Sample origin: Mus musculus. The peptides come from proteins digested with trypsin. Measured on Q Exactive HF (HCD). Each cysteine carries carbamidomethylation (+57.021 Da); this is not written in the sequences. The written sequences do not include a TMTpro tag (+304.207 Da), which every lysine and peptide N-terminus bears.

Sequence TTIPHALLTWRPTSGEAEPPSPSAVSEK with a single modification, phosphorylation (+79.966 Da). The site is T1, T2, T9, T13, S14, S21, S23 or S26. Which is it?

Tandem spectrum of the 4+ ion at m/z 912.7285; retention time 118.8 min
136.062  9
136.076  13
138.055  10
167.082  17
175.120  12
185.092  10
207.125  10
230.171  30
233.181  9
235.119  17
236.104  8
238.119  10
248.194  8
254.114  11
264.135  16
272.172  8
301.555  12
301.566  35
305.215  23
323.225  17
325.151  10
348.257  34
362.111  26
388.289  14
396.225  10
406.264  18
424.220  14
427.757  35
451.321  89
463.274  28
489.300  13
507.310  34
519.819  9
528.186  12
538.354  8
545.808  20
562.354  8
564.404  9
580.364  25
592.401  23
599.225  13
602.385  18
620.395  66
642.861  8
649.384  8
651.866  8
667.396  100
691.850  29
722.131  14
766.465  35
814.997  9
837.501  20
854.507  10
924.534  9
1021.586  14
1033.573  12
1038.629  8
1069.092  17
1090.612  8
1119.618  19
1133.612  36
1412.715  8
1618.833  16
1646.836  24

Localized to S21: TTIPHALLTWRPTSGEAEPPS[Phospho]PSAVSEK. Take y6+ at 924.534 and y7+ at 1021.586: this evidence fits S21 and not S23. y3+ at 667.396, y4+ at 766.465 and y7+ at 1021.586 can be matched with the modification on S21, but not with it on S26. A modification at S21 accounts for y10++ at 691.850, b17++ at 1069.092 and b18++ at 1133.612, whereas one at S14 does not.

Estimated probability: 99%
Ions assigned: 167.082: int PS-H2O | 185.092: int PS | 207.125: int PH-CO | 235.119: int PH | 305.215: intact tag | 362.111: int PPS[Phospho] | 406.264: b1+ | 427.757: b5++ | 451.321: y1+ | 463.274: b6++ | 489.300: b2-H2O+ | 507.310: b2+ | 519.819: b7++ | 545.808: y8-H3PO4++ | 562.354: y2-H2O+ | 580.364: y2+ | 592.401: a3+ | 602.385: b3-H2O+ | 620.395: b3+ | 642.861: y10-H3PO4++ | 649.384: y3-H2O+ | 667.396: y3+ | 691.850: y10++ | 766.465: y4+ | 837.501: y5+ | 854.507: b5+ | 924.534: y6+ | 1021.586: y7+ | 1033.573: b16++ | 1038.629: b7+ | 1069.092: b17++ | 1090.612: y8-H3PO4+ | 1133.612: b18++